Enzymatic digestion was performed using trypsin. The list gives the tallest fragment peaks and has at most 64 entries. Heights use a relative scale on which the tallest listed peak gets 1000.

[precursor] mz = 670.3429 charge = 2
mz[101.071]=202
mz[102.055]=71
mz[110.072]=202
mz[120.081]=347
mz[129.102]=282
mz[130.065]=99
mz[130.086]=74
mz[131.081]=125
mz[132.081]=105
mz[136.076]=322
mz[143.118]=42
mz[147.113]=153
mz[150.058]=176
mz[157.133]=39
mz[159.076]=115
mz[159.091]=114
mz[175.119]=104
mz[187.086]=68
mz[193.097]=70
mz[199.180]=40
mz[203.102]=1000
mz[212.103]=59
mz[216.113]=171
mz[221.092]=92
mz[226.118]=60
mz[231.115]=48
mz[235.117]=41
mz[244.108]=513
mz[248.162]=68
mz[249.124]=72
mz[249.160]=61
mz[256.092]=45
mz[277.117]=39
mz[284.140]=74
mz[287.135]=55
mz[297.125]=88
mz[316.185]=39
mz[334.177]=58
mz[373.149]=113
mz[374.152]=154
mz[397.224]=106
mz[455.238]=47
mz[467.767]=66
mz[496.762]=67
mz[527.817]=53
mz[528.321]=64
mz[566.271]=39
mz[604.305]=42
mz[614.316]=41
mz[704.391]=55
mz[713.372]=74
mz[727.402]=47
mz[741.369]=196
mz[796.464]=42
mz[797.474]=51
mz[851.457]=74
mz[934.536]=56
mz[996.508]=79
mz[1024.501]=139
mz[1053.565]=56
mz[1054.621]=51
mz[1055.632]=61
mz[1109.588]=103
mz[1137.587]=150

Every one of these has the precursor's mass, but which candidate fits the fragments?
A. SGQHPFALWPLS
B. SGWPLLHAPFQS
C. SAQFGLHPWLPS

Answer: C
b and y ions matched: 2 for A, 0 for B and 9 for C.

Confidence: 99%
What each peak is: y(2) 203.102, y(3) 316.185, y(9) 1053.565, b(2) 159.076, b(3) 287.135, b(6) 604.305, b(7) 741.369, b(9) 1024.501, b(10) 1137.587, a(2) 131.081, a(7) 713.372, a(9) 996.508, a(10) 1109.588, internal PWL 397.224, internal FGLH 455.238, imm Q 101.071, imm H 110.072, imm F 120.081, imm W 159.091